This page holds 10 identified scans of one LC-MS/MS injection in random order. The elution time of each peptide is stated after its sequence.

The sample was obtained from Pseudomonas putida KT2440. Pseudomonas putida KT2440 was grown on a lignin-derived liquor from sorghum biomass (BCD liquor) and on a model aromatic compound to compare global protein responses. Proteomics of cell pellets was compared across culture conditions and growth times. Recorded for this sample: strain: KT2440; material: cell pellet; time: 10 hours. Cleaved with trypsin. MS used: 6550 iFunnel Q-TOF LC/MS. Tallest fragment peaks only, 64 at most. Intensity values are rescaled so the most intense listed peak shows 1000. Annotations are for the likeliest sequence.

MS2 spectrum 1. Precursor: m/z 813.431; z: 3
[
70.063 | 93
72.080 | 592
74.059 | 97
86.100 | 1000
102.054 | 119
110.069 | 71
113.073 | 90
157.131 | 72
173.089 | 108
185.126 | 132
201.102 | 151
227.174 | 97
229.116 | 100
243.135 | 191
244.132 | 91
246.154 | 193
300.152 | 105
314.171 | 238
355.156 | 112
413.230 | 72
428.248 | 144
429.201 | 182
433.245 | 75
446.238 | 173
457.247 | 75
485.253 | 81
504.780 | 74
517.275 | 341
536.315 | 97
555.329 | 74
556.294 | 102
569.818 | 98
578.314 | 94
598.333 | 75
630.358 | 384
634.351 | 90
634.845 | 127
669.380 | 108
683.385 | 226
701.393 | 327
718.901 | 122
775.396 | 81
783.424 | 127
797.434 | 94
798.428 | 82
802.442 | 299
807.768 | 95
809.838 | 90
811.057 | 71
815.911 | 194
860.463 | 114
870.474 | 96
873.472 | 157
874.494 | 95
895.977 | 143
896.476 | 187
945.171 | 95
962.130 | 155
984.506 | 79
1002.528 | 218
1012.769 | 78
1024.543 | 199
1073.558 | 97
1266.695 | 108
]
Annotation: y2 +AR (246.154); y4 +AE (446.238); y5 +A (517.275); y6 +I (630.358); y7 +A (701.393); y8 +T (802.442); y9 +A (873.472); y10 +E (1002.528); y11 +A (1073.558); b2 +IE (243.135); b3 +A (314.171); b5 +LE (556.294); b6 +L (669.380); b7 +Q (797.434); b11 (1266.695); y7-H2O (683.385); y10-H2O (984.506); y12-NH3^2 (578.314); parent-NH3^3 (807.768); int(LL) (227.174); int(EVAE) (429.201); immonium V (72.080); immonium T (74.059); immonium E (102.054)
Leading candidate: IEALELQNLLEVAEATAIAAEAR
Posterior probability: 90%
Other contenders: none found
Retention time: 88.6 min

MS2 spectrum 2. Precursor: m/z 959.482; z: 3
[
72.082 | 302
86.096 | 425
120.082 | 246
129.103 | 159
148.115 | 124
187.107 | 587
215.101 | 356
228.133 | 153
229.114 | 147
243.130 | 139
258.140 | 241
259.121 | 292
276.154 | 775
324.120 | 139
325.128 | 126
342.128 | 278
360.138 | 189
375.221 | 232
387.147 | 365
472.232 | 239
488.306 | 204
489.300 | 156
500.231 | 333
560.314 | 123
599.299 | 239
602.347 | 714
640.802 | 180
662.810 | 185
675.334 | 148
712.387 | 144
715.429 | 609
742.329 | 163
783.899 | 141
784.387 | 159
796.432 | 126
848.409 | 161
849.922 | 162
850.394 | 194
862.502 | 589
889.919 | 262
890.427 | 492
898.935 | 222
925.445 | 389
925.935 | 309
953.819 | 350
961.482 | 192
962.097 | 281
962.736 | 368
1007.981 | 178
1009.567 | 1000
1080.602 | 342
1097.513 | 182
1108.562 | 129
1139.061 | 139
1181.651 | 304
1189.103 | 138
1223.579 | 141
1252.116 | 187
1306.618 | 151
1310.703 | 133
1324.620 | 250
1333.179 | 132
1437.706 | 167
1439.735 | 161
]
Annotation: y2 +EK (276.154); y3 +V (375.221); y4 +L (488.306); y5 +N (602.347); y6 +L (715.429); y7 +F (862.502); y8 +F (1009.567); y9 +A (1080.602); y10 +T (1181.651); y11 +E (1310.703); y12 +E (1439.735); y21^2 (1189.103); b2 +DV (215.101); b4 +DG (387.147); b5 +I (500.231); b6 +V (599.299); b7 +I (712.387); b11 (1108.562); b12 +D (1223.579); b13 +T (1324.620); b13^2 (662.810); b14 +L (1437.706); b16^2 +EE (848.409); b17^2 +T (898.935); b19^2 +AF (1007.981); y1-H2O (129.103); y2-H2O (258.140); b13-H2O (1306.618); b17-H2O^2 (889.919); b18-H2O^2 (925.445); a2 (187.107); parent-NH3^3 (953.819); int(LN) (228.133); int(EET-H2O) (342.128); int(EET) (360.138); immonium V (72.082); immonium L/I (86.096); immonium F (120.082); b17-H2O^2 isotope (890.427)
Leading candidate: DVDGIVITHGTDTLEETAFFLNLVEK
Posterior probability: 99%
Other contenders: none found
Retention time: 76.2 min

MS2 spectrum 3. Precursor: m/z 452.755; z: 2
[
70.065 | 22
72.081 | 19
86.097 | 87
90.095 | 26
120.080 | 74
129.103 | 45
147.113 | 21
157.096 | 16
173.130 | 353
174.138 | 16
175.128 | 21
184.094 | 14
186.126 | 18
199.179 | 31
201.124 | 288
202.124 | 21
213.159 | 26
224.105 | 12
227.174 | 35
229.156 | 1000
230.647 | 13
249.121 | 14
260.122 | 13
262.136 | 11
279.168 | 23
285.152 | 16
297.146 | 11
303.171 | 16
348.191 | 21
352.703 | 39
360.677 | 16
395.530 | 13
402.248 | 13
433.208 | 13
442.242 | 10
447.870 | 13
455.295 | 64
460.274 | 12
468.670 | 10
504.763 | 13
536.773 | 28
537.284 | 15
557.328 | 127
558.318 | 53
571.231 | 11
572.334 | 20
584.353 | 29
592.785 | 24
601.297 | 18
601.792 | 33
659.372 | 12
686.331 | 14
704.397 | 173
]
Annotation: y1 +K (147.113); y2 +D (262.136); y4 +VV (460.274); y5 +P (557.328); y5^2 (279.168); y6 +F (704.397); y6^2 (352.703); b2 +SI (201.124); b3 +F (348.191); y1-H2O (129.103); a2 (173.130); immonium P (70.065); immonium V (72.081); immonium L/I (86.097); immonium F (120.080)
Leading candidate: SIFPVVDK
Posterior probability: 98%
Other contenders: none found
Retention time: 14.1 min

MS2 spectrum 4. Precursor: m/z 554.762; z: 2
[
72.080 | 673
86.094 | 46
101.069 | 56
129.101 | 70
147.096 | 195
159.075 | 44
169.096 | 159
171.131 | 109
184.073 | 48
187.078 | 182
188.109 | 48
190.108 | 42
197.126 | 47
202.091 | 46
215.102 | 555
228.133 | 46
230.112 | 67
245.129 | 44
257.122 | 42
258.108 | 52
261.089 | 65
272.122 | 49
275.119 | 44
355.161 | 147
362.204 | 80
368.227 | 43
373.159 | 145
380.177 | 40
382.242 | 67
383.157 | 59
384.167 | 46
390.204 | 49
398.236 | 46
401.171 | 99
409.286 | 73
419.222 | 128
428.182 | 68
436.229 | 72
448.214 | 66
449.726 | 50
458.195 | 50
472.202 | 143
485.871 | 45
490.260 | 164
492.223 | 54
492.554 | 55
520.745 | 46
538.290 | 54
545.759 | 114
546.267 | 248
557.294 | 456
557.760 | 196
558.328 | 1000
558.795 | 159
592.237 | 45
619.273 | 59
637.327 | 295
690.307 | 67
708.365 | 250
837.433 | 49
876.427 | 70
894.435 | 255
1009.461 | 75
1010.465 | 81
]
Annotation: y4 (362.204); y5 +G (419.222); y6 +A (490.260); y7 +F (637.327); y8 +A (708.365); y10 +GE (894.435); y11 +D (1009.461); b2 +VD (215.102); b3 +G (272.122); b4 +E (401.171); b5 +A (472.202); b6 +F (619.273); b7 +A (690.307); y1-H2O (129.101); y10-H2O (876.427); b4-H2O (383.157); parent-H2O^2 (545.759); int(GEA) (258.108); immonium V (72.080); y11 isotope (1010.465)
Leading candidate: VDGEAFAGGSAK
Posterior probability: 99%
Other contenders: none found
Retention time: 4.9 min

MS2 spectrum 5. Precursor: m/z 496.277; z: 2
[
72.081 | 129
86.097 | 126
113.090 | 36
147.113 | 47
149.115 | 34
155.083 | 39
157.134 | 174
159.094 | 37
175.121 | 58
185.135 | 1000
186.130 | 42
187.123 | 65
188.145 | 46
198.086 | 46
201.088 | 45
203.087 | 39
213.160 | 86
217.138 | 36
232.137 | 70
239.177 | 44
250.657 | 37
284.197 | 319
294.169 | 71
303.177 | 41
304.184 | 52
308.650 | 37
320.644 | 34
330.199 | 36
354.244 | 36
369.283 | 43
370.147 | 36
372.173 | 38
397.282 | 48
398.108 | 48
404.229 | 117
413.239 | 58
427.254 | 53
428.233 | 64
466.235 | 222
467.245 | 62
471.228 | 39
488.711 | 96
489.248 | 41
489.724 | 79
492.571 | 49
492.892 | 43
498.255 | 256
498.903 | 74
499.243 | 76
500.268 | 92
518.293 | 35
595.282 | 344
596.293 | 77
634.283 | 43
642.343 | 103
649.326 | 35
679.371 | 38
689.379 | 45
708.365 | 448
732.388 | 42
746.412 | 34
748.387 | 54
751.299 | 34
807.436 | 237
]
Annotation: y1 +R (175.121); y2 +G (232.137); y3 +A (303.177); y4 +Y (466.235); y5 +E (595.282); y6 +L (708.365); y7 +V (807.436); y7^2 (404.229); b3 +ALV (284.197); b4 +L (397.282); b6 +EY (689.379); a2 (157.134); a4 (369.283); immonium V (72.081); immonium L/I (86.097)
Leading candidate: ALVLEYAGR
Posterior probability: 99%
Other contenders: none found
Retention time: 10.8 min

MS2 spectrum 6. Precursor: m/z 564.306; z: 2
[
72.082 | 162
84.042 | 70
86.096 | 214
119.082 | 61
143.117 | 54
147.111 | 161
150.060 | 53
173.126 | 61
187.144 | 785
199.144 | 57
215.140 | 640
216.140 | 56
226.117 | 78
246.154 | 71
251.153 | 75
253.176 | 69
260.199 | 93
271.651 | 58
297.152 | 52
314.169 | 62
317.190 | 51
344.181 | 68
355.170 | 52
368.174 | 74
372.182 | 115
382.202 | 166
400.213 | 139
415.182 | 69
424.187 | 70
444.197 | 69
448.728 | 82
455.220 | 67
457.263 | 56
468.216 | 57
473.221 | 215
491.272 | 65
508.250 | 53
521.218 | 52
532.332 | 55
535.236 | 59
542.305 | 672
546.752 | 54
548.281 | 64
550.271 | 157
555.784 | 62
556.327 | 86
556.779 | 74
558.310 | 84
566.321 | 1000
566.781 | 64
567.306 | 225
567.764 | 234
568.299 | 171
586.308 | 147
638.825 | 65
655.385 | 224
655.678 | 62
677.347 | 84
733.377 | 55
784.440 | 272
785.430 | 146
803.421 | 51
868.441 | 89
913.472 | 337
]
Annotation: y2 +AR (246.154); y3 +A (317.190); y5 +PQ (542.305); y5^2 (271.651); y6 +L (655.385); y7 +E (784.440); y8 +E (913.472); b2 +TL (215.140); b3 +E (344.181); b4 +E (473.221); b5 +L (586.308); y8-NH3^2 (448.728); b4-H2O (455.220); b5-H2O (568.299); a2 (187.144); a5 (558.310); parent-NH3^2 (555.784); int(PQ) (226.117); immonium L/I (86.096)
Leading candidate: TLEELPQAAR
Posterior probability: 99%
Other contenders: none found
Retention time: 7.1 min

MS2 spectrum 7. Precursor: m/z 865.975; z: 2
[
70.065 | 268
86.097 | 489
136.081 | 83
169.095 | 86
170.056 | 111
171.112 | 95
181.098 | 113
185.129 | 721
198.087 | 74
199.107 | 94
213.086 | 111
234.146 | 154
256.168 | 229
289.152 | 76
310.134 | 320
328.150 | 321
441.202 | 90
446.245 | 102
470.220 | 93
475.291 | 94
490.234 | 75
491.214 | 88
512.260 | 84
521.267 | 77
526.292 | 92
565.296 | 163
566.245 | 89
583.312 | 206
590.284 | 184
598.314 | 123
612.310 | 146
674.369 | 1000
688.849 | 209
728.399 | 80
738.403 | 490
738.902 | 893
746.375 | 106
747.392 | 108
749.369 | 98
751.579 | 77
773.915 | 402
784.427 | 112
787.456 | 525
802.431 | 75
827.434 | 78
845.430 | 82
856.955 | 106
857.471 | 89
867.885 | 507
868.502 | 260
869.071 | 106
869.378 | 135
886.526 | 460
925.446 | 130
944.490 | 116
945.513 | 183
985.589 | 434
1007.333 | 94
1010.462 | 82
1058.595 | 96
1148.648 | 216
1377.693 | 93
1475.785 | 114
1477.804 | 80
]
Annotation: y2 +SK (234.146); y6 (674.369); y7 +L (787.456); y8 +V (886.526); y9 +V (985.589); y10 +Y (1148.648); y13 +PTE (1475.785); y13^2 (738.403); y14^2 +A (773.915); b2 +LA (185.129); b3 +A (256.168); b6 +PTE (583.312); b7 +Y (746.375); b8 +V (845.430); b9 +V (944.490); y8-H2O (868.502); b6-H2O (565.296); b8-H2O (827.434); parent-NH3^2 (857.471); int(PT-CO) (171.112); int(PT-H2O) (181.098); int(PT) (199.107); int(PTE) (328.150); int(YVVL) (475.291); int(PTEY) (491.214); int(PTEYV) (590.284); immonium P (70.065); immonium L/I (86.097)
Leading candidate: LAAPTEYVVLPETISK
Posterior probability: 99%
Other contenders: none found
Retention time: 37.3 min

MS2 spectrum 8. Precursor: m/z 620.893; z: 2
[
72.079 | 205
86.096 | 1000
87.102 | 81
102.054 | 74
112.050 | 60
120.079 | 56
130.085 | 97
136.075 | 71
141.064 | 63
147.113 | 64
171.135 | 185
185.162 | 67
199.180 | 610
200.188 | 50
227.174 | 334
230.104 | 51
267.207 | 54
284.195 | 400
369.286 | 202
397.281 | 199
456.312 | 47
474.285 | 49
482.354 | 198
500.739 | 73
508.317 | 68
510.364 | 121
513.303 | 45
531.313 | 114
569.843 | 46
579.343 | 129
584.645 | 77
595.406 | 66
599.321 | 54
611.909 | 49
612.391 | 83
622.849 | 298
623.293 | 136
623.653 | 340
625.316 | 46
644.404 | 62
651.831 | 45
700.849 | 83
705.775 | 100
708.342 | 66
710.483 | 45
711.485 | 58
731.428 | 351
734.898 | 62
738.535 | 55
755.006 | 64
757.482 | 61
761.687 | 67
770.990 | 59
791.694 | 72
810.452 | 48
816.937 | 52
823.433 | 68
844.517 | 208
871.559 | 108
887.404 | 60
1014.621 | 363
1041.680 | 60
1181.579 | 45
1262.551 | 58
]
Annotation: y1 +K (147.113); y4 +DLV (474.285); y5 +G (531.313); y6 +I (644.404); y7 +S (731.428); y8 +L (844.517); y10 +GL (1014.621); b2 +LL (227.174); b3 +G (284.195); b4 +L (397.281); b5 +L (510.364); b7 +SI (710.483); y1-NH3 (130.085); y5-H2O (513.303); a2 (199.180); a4 (369.286); parent-NH3^2 (612.391); immonium V (72.079); immonium L/I (86.096)
Leading candidate: LLGLLSIGDLVK
Posterior probability: 95%
Other contenders: LIGLLSIGDLVK (prob. 5%)
Retention time: 59.9 min

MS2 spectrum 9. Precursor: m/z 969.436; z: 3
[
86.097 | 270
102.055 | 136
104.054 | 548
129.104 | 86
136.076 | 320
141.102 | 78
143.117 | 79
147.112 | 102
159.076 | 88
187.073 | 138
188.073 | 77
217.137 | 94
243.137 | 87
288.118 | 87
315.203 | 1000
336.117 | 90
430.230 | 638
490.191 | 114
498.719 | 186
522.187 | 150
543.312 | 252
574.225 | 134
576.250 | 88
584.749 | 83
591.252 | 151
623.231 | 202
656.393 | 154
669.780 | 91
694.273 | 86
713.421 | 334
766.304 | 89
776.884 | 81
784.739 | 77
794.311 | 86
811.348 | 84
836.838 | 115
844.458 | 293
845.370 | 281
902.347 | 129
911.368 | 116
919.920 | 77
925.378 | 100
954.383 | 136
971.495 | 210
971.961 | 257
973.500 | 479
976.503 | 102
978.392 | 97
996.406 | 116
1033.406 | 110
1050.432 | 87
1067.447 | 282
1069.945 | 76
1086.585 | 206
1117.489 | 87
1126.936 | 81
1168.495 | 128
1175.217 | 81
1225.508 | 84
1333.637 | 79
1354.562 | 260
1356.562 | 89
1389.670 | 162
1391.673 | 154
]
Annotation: y1 +K (147.112); y3 +PA (315.203); y4 +D (430.230); y5 +L (543.312); y6 +I (656.393); y7 +G (713.421); y8 +M (844.458); y9 +E (973.500); y10 +I (1086.585); y13 +GDM (1389.670); y14^2 +Y (776.884); b6 (591.252); b8 +GY (811.348); b9 +N (925.378); b10 +A (996.406); b11 +A (1067.447); b12 +T (1168.495); b13 +G (1225.508); b14 +E (1354.562); b6-NH3 (574.225); b8-NH3 (794.311); b10-H2O (978.392); b11-NH3 (1050.432); int(TG) (159.076); int(GE) (187.073); int(TGE) (288.118); int(YGD) (336.117); immonium L/I (86.097); immonium E (102.055); immonium M (104.054); immonium Y (136.076)
Leading candidate: QGSGNFGYNAATGEYGDMIEMGILDPAK
Posterior probability: 99%
Other contenders: none found
Retention time: 51.2 min

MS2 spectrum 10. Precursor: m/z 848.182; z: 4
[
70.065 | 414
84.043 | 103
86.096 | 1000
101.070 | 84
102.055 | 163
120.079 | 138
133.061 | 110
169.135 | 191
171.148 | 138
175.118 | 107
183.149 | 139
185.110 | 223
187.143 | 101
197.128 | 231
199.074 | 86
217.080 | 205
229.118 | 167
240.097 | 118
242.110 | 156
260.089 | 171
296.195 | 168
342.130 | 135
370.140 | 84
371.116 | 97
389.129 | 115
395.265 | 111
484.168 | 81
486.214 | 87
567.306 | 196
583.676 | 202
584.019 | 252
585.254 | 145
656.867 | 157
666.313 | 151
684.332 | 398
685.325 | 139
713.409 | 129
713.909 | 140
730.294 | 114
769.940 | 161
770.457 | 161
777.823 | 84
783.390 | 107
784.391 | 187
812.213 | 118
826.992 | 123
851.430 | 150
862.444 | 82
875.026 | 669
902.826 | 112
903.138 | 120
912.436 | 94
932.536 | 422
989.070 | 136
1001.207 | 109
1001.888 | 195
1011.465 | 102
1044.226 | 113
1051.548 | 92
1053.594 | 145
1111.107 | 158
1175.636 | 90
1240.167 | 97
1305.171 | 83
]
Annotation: y1 +R (175.118); y11^2 (656.867); y12^2 +L (713.409); y13^2 +L (769.940); y15^2 +PI (875.026); y15^3 (583.676); y16^2 +D (932.536); y17^2 +I (989.070); y18^2 +E (1053.594); y19^2 +D (1111.107); y20^2 +E (1175.636); y23^3 +VEQ (902.826); y26^3 +PVV (1001.207); y27^3 +E (1044.226); b3 +GDS (260.089); b4 +E (389.129); b6 +PV (585.254); b7 +V (684.332); b8 +V (783.390); b9 +E (912.436); b4-H2O (371.116); b7-H2O (666.313); int(PV-CO) (169.135); int(PV) (197.128); int(VE) (229.118); int(PVVV) (395.265); immonium P (70.065); immonium E-H2O (84.043); immonium L/I (86.096); immonium Q (101.070); immonium E (102.055); y12^2 isotope (713.909)
Leading candidate: GDSEPVVVEQEDEIDPILLRPVDDLELTVR
Posterior probability: 99%
Other contenders: none found
Retention time: 65.7 min